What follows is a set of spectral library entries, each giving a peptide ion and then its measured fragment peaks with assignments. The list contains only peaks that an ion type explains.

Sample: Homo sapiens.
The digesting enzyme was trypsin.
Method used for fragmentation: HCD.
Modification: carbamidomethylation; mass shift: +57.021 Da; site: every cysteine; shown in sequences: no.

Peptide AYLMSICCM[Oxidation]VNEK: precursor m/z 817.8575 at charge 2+
  (129.10 9.5) y1-H2O
  (136.08 35.7) imm Y
  (147.11 7.8) y1
  (173.13 5.8) internal SI-CO
  (201.12 4.7) internal SI
  (207.11 30.1) a2
  (235.11 100.0) b2
  (258.15 4.4) y2-H2O
  (276.15 4.9) y2
  (277.16 6.5) internal YL
  (348.19 63.6) b3
  (390.20 24.6) y3
  (489.26 6.7) y4
  (796.33 11.3) y6
  (892.37 20.2) y7-CH4SO
  (956.36 50.9) y7
  (1069.45 26.7) y8
  (1092.48 31.9) y9-CH4SO
  (1156.48 63.9) y9
  (1223.53 17.3) y10-CH4SO
  (1287.53 32.5) y10
Est. probability: 99%

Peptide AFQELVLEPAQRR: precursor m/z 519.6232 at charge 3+
  (101.07 21.5) imm Q
  (102.06 4.8) imm E
  (120.08 100.0) imm F
  (175.12 24.7) y1
  (185.16 8.8) internal LV-CO
  (191.12 51.9) a2
  (213.16 8.4) internal LV
  (215.14 11.7) internal EL-CO
  (219.11 10.2) b2
  (230.11 3.9) internal QE-CO
  (240.10 4.8) internal QE-H2O
  (243.13 14.1) internal EL
  (258.11 10.2) internal QE
  (276.13 5.3) internal FQ
  (314.19 31.4) y5^2
  (342.20 4.4) internal ELV
  (347.17 4.3) b3
  (353.18 3.5) internal QEL-H2O
  (371.19 5.5) internal QEL
  (378.71 5.1) y6^2
  (435.25 16.9) y7^2
  (484.79 18.8) y8^2
  (541.33 23.8) y9^2
  (596.85 3.5) y10-H2O^2
  (597.33 4.0) y10-NH3^2
  (605.85 29.2) y10^2
  (610.34 14.5) y5-NH3
  (627.37 9.9) y5
  (660.87 4.1) y11-H2O^2
  (661.37 19.1) y11-NH3^2
  (669.88 19.9) y11^2
  (739.39 6.2) y6-NH3
  (852.47 6.1) y7-NH3
  (869.49 5.6) y7
Est. probability: 99%

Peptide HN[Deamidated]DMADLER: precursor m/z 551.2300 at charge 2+
  (102.06 21.1) imm E
  (110.07 100.0) imm H
  (175.12 32.2) y1
  (235.08 4.3) b2-H2O
  (253.09 40.6) b2
  (304.16 3.9) y2
  (368.12 5.2) b3
  (417.24 19.0) y3
  (542.72 3.2) prec-NH3^2
  (603.31 4.7) y5
  (685.22 6.2) b6
  (734.35 14.7) y6
  (849.38 26.8) y7
  (964.40 32.9) y8
Est. probability: 90%